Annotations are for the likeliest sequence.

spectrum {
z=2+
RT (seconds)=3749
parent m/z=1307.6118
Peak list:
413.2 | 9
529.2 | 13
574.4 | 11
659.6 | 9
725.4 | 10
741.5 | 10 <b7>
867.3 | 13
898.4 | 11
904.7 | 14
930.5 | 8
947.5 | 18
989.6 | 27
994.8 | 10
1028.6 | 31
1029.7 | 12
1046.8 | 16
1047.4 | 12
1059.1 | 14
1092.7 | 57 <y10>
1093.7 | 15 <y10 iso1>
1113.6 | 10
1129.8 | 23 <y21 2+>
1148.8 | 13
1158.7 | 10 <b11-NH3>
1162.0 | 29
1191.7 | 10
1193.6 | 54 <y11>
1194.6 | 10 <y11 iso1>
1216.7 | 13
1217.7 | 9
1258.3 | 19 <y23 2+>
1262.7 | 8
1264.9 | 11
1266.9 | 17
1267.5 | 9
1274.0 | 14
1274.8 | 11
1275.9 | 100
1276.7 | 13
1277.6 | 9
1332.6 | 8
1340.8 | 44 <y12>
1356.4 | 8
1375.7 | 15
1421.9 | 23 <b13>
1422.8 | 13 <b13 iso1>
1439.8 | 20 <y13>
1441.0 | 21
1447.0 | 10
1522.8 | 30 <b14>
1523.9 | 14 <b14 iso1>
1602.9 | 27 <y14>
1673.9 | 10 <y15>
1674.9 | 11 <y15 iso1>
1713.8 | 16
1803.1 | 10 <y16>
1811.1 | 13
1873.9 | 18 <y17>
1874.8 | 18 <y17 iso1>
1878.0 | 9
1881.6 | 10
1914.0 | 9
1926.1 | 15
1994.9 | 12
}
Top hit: VEKPTADAEAYVFTPNM(ox)IC(cam)AGGEK
Reliability: very strong
Competing matches: none
Calculated mass: 2613.2091 Da
From protein: Complement C1s subcomponent (C1S, P09871)
Protein positions: 600-623
Taxon: Homo sapiens
Neutral mass: 2613.209 Da
Order taken from the database: E2-K3, P4-D7, P15-K24

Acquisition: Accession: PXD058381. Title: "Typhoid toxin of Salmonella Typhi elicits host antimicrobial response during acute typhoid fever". Taxonomy: Homo sapiens. Recorded for this sample: material: blood plasma, immunodepleted of 14 abundant proteins. The digestion used trypsin. Recorded with CID fragmentation (instrument: LTQ Orbitrap Elite). Fragment masses are of low resolution, good to about 0.5 m/z.